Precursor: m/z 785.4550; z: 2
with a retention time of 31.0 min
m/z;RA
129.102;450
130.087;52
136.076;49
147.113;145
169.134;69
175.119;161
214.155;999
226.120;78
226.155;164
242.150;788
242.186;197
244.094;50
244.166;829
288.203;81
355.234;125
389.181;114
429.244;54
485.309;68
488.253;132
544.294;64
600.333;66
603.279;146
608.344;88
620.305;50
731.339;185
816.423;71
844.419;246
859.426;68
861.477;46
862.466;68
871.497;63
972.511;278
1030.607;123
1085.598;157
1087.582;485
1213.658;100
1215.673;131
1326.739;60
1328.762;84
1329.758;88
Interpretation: [Carbamidomethyl]-AIIKPQYVDQIPK [likely]
Precursor neutral mass: 1568.895 Da
Fragment matches: 129.102: y1-18, 130.087: y1-17, 136.076: immonium Y, 147.113: y1, 214.155: a2, 226.120: int PQ, 226.155: y2-18, 242.150: b2, 242.186: int IK, 244.094: int DQ, 244.166: y2, 355.234: b3, 389.181: int PQY, 485.309: y4, 488.253: int PQYV, 544.294: y9(2+), 600.333: y5, 603.279: int PQYVD, 608.344: y10(2+), 731.339: int PQYVDQ, 862.466: y7, 871.497: b7, 972.511: y8-18, 1085.598: b9, 1087.582: y9, 1213.658: b10, 1215.673: y10, 1326.739: b11, 1328.762: y11, 1329.758: y11 iso1

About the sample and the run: The analysed material came from Homo sapiens. Recorded for this sample: strain: HEK293T; material: cells; treatment: paclitaxel (mitotic arrest); time: mitosis; medium: DMEM with 10% fetal bovine serum; extract: anti-FLAG immunoprecipitation, in-gel digest. Proteolysis was carried out with trypsin. Instrument: Q Exactive HF (fragmentation by HCD).